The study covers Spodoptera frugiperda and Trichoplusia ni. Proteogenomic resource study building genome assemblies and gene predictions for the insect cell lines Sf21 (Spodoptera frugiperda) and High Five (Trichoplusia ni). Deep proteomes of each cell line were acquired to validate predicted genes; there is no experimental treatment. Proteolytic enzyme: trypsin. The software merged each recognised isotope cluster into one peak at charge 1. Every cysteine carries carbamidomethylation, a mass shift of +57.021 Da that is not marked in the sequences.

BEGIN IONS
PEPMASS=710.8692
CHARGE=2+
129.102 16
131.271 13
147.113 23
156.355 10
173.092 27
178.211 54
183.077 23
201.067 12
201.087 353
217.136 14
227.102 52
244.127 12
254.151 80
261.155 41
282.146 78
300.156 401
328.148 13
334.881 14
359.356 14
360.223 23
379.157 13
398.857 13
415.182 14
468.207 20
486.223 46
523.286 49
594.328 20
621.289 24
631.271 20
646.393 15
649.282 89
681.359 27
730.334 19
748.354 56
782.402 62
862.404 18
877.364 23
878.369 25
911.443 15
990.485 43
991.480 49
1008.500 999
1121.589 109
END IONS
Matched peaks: 147.113 = y1 +K | 261.155 = y2 +N | 360.223 = y3 +V | 523.286 = y4 +Y | 594.328 = y5 +A | 681.359 = y6 +S | 782.402 = y7 +T | 911.443 = y8 +E | 1008.500 = y9 +P | 1121.589 = y10 +I | 201.087 = b2 +EA | 300.156 = b3 +V | 129.102 = y1-H2O | 244.127 = y2-NH3 | 990.485 = y9-H2O | 991.480 = y9-NH3 | 183.077 = b2-H2O | 282.146 = b3-H2O | 173.092 = a2 | 227.102 = internal-PE | 328.148 = internal-PET | 415.182 = internal-PETS | 486.223 = internal-PETSA | 649.282 = internal-PETSAY
Interpretation: EAVIPETSAYVNK (0.99)
Molecular formula: C63H101N15O22 | Bonds covered: 11 of 12 | Termini: one end was not made by the enzyme | Order not shown by the fragments: E1-A2